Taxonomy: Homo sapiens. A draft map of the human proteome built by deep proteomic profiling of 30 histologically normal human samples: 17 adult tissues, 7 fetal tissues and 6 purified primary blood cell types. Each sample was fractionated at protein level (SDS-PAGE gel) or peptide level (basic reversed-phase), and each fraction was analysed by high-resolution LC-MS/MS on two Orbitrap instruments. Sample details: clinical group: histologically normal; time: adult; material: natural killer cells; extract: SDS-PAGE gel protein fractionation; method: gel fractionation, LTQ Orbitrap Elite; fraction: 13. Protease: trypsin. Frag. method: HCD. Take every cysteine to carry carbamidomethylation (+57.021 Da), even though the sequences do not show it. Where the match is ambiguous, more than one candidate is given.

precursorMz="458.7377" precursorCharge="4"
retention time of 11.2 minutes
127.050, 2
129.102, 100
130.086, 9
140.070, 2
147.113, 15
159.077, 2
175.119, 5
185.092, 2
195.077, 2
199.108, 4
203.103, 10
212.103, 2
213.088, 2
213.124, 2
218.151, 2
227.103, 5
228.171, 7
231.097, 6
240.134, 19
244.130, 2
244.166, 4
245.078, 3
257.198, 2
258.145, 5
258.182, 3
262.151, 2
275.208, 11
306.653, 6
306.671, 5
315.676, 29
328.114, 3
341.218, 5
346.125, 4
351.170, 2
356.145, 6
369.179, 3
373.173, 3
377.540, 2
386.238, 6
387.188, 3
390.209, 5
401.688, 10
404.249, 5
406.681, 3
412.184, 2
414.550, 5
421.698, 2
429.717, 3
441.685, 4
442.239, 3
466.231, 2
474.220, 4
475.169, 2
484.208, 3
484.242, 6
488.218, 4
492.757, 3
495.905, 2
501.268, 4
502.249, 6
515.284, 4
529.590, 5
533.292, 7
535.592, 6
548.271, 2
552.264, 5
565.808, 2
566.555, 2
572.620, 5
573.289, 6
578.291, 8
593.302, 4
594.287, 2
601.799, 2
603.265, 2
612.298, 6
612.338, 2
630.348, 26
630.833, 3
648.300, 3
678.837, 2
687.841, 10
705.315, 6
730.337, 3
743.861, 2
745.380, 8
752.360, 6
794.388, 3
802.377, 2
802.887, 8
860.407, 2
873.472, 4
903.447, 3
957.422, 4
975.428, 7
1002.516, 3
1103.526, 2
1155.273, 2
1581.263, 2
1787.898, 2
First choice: VKTEDEKEKDPEEKK
Match confidence: 0.99
Mods: none; Mass error: +0.3 ppm
Identified fragments: 129.10 [y1-H2O]; 130.09 [y1-NH3]; 147.11 [y1]; 228.17 [b2]; 257.20 [y2-H2O]; 258.15 [y4-H2O++]; 258.18 [y2-NH3]; 275.21 [y2]; 306.67 [y5-H2O++]; 315.68 [y5++]; 328.11 [internal TED-H2O]; 346.13 [internal TED]; 356.15 [internal PEE]; 369.18 [internal EKE-H2O]; 373.17 [internal DEK]; 377.54 [y9+++]; 386.24 [y3-H2O]; 387.19 [internal EKE]; 404.25 [y3]; 474.22 [internal KTED]; 475.17 [internal TEDE]; 484.24 [internal PEEK]; 492.76 [y8-H2O++]; 501.27 [internal KEKD]; 515.28 [y4-H2O]; 533.29 [y4]; 535.59 [y13+++]; 565.81 [y9++]; 573.29 [b5]; 578.29 [y14+++]; 601.80 [b10++]; 612.34 [y5-H2O]; 630.35 [y5]; 678.84 [y11-H2O++]; 687.84 [y11++]; 745.38 [y6]; 752.36 [y12++]; 802.89 [y13++]; 873.47 [y7]; 1002.52 [y8]